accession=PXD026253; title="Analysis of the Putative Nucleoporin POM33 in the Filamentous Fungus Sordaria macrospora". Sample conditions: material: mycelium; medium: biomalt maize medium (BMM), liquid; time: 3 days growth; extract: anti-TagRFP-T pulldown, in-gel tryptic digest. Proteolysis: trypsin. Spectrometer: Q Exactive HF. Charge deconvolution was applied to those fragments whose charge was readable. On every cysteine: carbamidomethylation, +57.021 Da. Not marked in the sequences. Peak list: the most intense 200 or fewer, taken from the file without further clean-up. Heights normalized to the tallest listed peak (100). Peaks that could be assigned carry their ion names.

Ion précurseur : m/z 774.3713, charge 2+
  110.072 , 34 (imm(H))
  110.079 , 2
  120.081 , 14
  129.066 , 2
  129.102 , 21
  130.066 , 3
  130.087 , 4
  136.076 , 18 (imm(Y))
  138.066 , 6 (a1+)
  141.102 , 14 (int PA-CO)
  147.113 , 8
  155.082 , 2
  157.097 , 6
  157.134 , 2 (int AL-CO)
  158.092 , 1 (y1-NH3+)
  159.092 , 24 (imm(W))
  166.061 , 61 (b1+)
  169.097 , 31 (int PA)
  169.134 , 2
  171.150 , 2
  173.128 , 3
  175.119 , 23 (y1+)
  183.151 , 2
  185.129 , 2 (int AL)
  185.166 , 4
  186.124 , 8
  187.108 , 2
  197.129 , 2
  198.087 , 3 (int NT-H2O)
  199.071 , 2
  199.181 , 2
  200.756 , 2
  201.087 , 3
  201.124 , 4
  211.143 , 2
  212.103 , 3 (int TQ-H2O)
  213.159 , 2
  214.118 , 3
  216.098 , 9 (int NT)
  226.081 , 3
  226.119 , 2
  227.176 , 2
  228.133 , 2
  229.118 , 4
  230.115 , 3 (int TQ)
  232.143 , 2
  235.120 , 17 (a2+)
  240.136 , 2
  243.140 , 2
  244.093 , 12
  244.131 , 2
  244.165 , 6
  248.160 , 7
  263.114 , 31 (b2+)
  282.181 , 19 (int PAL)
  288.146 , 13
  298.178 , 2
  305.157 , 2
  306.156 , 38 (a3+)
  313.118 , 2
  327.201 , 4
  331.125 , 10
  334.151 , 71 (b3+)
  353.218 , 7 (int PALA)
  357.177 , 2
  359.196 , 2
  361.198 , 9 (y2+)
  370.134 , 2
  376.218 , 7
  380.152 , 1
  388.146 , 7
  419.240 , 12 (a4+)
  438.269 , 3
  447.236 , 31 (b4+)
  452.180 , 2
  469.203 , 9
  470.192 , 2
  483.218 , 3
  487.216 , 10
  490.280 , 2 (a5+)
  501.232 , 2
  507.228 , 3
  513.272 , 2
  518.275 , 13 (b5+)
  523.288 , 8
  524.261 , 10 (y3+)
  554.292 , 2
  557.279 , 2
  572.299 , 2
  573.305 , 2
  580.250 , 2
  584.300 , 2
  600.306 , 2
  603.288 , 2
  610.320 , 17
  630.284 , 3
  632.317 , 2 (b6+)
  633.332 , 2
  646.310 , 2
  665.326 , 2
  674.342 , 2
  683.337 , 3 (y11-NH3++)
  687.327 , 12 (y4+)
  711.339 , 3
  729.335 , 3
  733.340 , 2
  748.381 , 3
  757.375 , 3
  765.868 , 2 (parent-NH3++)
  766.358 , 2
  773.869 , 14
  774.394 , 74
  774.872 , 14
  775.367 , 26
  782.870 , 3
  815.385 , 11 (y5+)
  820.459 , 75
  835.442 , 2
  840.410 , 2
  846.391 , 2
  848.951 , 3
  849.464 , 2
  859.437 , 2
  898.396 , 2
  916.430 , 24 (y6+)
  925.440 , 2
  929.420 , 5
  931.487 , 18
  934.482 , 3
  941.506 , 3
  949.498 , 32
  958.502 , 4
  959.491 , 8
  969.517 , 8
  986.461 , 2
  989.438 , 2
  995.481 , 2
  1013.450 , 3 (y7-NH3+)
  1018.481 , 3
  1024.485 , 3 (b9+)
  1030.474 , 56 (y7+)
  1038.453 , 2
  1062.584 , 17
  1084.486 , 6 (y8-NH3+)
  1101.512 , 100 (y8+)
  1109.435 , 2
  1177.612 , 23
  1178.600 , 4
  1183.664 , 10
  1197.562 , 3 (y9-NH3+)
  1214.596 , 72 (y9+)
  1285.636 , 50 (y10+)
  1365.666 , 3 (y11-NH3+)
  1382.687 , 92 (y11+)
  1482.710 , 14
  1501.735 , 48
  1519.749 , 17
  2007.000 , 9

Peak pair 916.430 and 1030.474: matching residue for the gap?
The two peaks differ by 114.044; this matches asparagine (N), residue mass 114.043.

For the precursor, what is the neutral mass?
In daltons, 1546.728, from (m/z − 1.00728) × 2.

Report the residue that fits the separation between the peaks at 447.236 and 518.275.
Subtraction gives 71.039, which matches the residue mass of alanine (A) (71.037).

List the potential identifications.
[Formyl]-HPALANTQYYWR (prob. 0.90)

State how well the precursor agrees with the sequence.
Compared with the calculated m/z (774.3731), the error amounts to -2.4 ppm.

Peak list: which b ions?
b1, b2, b3, b4, b5, b6 and b9.

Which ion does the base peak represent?
The signal at m/z 1101.512 corresponds to y8+, namely the last 8 residues (ANTQYYWR), charge 1+.

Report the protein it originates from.
Uncharacterized protein (SMACR_08364, A0A8S8ZQN4), residues 188 to 199.